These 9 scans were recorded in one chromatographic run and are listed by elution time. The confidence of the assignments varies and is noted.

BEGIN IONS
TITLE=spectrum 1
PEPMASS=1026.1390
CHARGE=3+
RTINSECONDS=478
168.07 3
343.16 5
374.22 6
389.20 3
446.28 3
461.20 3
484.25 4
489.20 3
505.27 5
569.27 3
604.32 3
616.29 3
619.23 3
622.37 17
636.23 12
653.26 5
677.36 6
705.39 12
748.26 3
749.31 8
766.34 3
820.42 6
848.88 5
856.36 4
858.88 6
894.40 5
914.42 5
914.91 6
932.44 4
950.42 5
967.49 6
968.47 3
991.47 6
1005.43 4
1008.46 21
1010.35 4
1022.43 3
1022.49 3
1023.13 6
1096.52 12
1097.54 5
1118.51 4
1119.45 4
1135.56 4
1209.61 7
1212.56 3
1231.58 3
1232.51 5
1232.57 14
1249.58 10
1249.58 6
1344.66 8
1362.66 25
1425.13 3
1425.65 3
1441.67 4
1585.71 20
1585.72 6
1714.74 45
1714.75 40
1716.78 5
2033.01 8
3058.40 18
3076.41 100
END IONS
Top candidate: QVDYM[+15.9949]IQQNLIPC[+305.0682]IEFDTVGSVSR
Match probability: 90%
Competing matches: n/a
Annotated peaks: [(3076.41, "prec"), (1714.74, "y13"), (1362.66, "b11"), (1232.57, "b10-NH3"), (636.23, "b5-NH3"), (705.39, "y7"), (1096.52, "y10"), (1344.66, "b11-H2O"), (749.31, "b6-NH3"), (1209.61, "y11"), (820.42, "y8"), (1249.58, "b10"), (967.49, "y9"), (894.40, "b7"), (343.16, "b3"), (505.27, "y5"), (653.26, "b5"), (848.88, "y13-H2O^2"), (914.42, "y14^2"), (1005.43, "b8-NH3"), (1010.35, "int(PC[+305.0682]IEFD)"), (1118.51, "b9-H2O"), (484.25, "y9^2"), (489.20, "b4-NH3"), (1231.58, "b10-H2O"), (766.34, "b6"), (748.26, "int(PC[+305.0682]IE)"), (1212.56, "y19^2"), (1425.13, "y22^2")]

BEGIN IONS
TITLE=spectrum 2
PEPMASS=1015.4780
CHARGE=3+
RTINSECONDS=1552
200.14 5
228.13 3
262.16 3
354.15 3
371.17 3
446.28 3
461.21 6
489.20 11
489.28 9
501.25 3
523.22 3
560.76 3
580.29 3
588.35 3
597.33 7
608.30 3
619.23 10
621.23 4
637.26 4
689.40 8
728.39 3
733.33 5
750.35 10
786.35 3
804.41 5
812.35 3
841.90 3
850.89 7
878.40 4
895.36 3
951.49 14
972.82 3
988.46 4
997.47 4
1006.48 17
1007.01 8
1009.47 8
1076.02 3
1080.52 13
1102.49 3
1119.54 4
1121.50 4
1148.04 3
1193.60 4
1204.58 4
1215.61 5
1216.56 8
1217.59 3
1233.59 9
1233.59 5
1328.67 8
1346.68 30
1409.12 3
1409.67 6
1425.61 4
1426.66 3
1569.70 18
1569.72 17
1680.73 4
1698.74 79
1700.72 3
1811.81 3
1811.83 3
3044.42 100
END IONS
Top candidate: QVDYMIQQNLIPC[+305.0682]IEFDTVGAVSR
Match probability: 90%
Competing matches: n/a
Annotated peaks: [(3044.42, "prec"), (1698.74, "y13"), (1346.68, "b11"), (1006.48, "b8"), (951.49, "y9"), (1080.52, "y10"), (489.20, "b4-NH3"), (750.35, "b6"), (489.28, "y5"), (1009.47, "prec-H2O^3"), (1216.56, "b10-NH3"), (689.40, "y7"), (1328.67, "b11-H2O"), (733.33, "b6-NH3"), (804.41, "y8"), (200.14, "a2"), (1233.59, "b10"), (1680.73, "y13-H2O"), (637.26, "b5"), (878.40, "b7"), (1204.58, "y19^2"), (988.46, "b8-H2O"), (1193.60, "y11"), (523.22, "int(DYMI)"), (1148.04, "y18^2"), (1811.83, "y14"), (1102.49, "b9-H2O"), (501.25, "int(MIQQ)"), (228.13, "b2"), (262.16, "y2"), (1409.12, "y22^2"), (588.35, "y6"), (371.17, "int(QQN)")]

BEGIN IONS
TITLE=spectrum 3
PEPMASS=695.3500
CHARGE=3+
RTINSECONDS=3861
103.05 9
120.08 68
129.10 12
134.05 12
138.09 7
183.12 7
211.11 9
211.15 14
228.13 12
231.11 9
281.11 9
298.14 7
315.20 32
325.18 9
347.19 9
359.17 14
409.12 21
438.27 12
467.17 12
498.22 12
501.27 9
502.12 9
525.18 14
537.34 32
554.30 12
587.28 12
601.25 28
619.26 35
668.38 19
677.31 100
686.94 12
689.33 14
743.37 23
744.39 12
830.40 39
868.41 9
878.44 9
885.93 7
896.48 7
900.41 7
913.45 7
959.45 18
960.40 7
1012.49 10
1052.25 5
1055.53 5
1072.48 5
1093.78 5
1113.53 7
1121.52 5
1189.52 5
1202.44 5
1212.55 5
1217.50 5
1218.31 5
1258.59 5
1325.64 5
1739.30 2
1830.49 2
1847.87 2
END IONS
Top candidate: INPIVMSAGELESGNAGEPAK
Match probability: 99%
Competing matches: n/a
Termini: one end was not made by the enzyme
Annotated peaks: [(830.40, "y9"), (315.20, "y3"), (537.34, "b5"), (743.37, "y8"), (668.38, "b6"), (959.45, "y10"), (689.33, "prec-H2O^3"), (228.13, "b2"), (129.10, "y1-H2O"), (438.27, "b4"), (554.30, "y6-H2O"), (211.11, "b2-NH3"), (325.18, "b3"), (501.27, "y5"), (298.14, "int(EPA)"), (1258.59, "y13")]

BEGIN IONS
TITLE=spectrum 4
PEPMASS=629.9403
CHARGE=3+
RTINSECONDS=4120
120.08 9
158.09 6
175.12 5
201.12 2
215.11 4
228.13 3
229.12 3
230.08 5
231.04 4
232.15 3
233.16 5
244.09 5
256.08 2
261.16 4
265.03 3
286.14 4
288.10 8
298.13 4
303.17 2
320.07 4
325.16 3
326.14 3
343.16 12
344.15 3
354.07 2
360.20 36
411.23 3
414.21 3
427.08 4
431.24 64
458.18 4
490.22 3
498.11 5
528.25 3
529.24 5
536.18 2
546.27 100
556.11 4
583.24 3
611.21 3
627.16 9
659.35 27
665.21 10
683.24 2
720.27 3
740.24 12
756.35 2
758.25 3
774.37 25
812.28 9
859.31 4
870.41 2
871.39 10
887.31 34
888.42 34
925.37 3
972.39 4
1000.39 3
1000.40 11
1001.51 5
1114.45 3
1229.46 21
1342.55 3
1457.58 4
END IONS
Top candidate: MC[+305.0682]SLFINDLDAGAGR
Match probability: 90%
Competing matches: n/a
Annotated peaks: [(546.27, "y6"), (431.24, "y5"), (360.20, "y4"), (888.42, "y9"), (887.31, "b5"), (659.35, "y7"), (774.37, "y8"), (1229.46, "b8"), (343.16, "int(IND)"), (740.24, "b4"), (871.39, "y9-NH3"), (627.16, "b3"), (120.08, "immonium F"), (158.09, "y1-NH3"), (230.08, "int(ND)"), (529.24, "y6-NH3"), (175.12, "y1"), (1001.51, "y10"), (215.11, "y2-NH3"), (261.16, "int(LF)"), (859.31, "a5"), (1457.58, "b10"), (1000.39, "b6"), (1114.45, "b7"), (229.12, "int(DL)"), (528.25, "y6-H2O"), (414.21, "y5-NH3"), (344.15, "int(DLD)"), (1342.55, "b9"), (756.35, "y8-H2O"), (870.41, "y9-H2O"), (201.12, "int(SL)")]

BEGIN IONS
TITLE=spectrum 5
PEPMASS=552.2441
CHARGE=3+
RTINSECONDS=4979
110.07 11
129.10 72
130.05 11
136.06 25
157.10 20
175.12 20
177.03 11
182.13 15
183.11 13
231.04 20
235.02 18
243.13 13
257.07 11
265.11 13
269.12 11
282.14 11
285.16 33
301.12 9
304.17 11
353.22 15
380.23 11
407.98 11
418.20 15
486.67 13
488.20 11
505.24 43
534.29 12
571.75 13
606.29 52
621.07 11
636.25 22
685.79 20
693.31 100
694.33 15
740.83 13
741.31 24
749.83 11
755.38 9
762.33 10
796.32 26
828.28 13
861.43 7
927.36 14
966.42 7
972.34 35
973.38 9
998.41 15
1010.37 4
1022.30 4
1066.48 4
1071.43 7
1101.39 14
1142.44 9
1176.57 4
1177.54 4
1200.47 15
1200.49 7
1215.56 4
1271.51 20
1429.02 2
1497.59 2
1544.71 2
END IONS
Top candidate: GVQVAVC[+305.0682]STSNER
Match probability: 90%
Competing matches: n/a
Annotated peaks: [(693.31, "y6"), (129.10, "a2"), (606.29, "y5"), (505.24, "y4"), (285.16, "b3"), (741.31, "y11-NH3^2"), (636.25, "y9^2"), (175.12, "y1"), (157.10, "b2"), (685.79, "y10^2"), (1271.51, "y9"), (418.20, "y3"), (1200.47, "y8"), (1101.39, "y7"), (749.83, "y11^2"), (488.20, "y4-NH3"), (304.17, "y2")]

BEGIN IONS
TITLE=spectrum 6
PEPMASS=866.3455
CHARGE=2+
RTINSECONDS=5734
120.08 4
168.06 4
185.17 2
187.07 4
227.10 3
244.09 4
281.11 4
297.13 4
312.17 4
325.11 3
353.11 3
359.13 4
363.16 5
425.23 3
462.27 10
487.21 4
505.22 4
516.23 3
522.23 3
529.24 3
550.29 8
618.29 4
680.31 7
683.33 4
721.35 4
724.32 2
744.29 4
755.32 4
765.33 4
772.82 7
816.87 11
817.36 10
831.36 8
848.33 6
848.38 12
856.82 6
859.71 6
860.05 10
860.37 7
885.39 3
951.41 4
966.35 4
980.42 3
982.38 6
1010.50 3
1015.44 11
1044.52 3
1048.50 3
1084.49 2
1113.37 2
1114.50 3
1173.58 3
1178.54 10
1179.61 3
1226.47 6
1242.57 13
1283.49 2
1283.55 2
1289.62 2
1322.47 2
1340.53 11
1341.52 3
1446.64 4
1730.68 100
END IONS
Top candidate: DAGFGGLM[+15.9949]STAS[+79.9663]DMFK as its M+1 isotope
Match probability: 60%
Competing matches: n/a
Annotated peaks: [(1730.68, "prec"), (1242.57, "y12-H3PO4"), (1340.53, "y12"), (1015.44, "y9-H3PO4"), (816.87, "prec-H3PO4^2"), (772.82, "y14^2"), (680.31, "y6-H3PO4"), (856.82, "prec-H2O^2"), (1226.47, "y10"), (1446.64, "y14-H3PO4"), (618.29, "b7"), (187.07, "b2"), (765.33, "b8"), (120.08, "immonium F"), (244.09, "b3"), (744.29, "y13^2"), (966.35, "y8"), (1283.49, "y11")]

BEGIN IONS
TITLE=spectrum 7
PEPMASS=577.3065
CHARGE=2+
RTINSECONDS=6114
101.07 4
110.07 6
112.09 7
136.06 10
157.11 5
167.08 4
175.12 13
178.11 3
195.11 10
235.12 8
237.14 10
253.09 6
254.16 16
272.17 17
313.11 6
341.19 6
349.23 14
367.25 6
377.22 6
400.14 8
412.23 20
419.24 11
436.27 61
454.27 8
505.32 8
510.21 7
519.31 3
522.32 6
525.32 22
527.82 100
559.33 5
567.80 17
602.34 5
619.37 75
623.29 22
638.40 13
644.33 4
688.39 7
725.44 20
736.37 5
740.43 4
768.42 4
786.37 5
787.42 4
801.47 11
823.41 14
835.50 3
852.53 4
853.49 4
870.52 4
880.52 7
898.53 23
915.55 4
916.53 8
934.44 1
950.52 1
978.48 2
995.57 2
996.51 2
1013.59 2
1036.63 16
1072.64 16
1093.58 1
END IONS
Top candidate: RPLS[+79.9663]PPHLR as its M+1 isotope
Match probability: 99%
Competing matches: n/a
Annotated peaks: [(527.82, "prec-H3PO4^2"), (619.37, "y5"), (436.27, "b4-H3PO4"), (898.53, "y8-H3PO4"), (567.80, "prec-H2O^2"), (254.16, "b2"), (349.23, "b3-H2O"), (175.12, "y1"), (801.47, "y7-H3PO4"), (195.11, "int(PP)"), (237.14, "b2-NH3"), (235.12, "int(PH)"), (880.52, "b8-H3PO4"), (688.39, "y6-H3PO4"), (112.09, "immonium R-NH3"), (110.07, "immonium H"), (367.25, "b3"), (522.32, "y4"), (602.34, "y5-NH3"), (786.37, "y6"), (996.51, "y8")]

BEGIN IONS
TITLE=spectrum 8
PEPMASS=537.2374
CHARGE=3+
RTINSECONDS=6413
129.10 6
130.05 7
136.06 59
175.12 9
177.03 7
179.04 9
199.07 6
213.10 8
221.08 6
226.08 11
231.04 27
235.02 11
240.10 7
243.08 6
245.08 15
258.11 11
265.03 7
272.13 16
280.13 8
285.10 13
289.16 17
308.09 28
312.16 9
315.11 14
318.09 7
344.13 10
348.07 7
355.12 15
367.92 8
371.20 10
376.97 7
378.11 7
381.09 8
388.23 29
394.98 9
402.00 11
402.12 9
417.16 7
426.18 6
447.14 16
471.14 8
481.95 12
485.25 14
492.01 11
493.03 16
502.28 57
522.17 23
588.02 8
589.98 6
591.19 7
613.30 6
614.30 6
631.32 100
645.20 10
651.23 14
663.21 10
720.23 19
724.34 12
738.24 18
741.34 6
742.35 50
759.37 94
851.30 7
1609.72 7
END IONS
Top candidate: C[+305.0682]LESLQENVNR
Match probability: 85%
Competing matches: n/a
Annotated peaks: [(631.32, "y5"), (759.37, "y6"), (502.28, "y4"), (742.35, "y6-NH3"), (388.23, "y3"), (522.17, "b2"), (720.23, "b4-H2O"), (738.24, "b4"), (289.16, "y2"), (272.13, "y2-NH3"), (485.25, "y4-NH3"), (258.11, "int(QE)"), (371.20, "y3-NH3"), (175.12, "y1"), (381.09, "a1"), (240.10, "int(QE-H2O)"), (614.30, "y5-NH3"), (613.30, "y5-H2O")]

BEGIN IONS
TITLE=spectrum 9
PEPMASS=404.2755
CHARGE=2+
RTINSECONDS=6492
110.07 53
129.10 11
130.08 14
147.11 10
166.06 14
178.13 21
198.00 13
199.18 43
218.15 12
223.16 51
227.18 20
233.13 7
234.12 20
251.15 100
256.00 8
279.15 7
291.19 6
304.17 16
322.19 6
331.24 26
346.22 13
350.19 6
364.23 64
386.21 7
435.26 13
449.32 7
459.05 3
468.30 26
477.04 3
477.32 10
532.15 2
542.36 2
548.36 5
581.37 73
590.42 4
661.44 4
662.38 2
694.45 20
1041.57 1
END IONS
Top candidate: LIIHIAK
Match probability: 99%
Competing matches: n/a
Annotated peaks: [(251.15, "int(IH)"), (581.37, "y5"), (364.23, "int(IIH)"), (110.07, "immonium H"), (199.18, "a2"), (468.30, "y4"), (331.24, "y3"), (694.45, "y6"), (227.18, "b2"), (130.08, "y1-NH3"), (218.15, "y2"), (129.10, "y1-H2O"), (147.11, "y1"), (477.32, "b4"), (449.32, "a4"), (322.19, "int(HIA)"), (291.19, "y5^2"), (661.44, "b6")]

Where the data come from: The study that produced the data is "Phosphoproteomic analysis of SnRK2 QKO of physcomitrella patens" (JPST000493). Sample details: organism: Physcomitrella patens. Proteins were digested with trypsin. Instrument: TripleTOF 5600.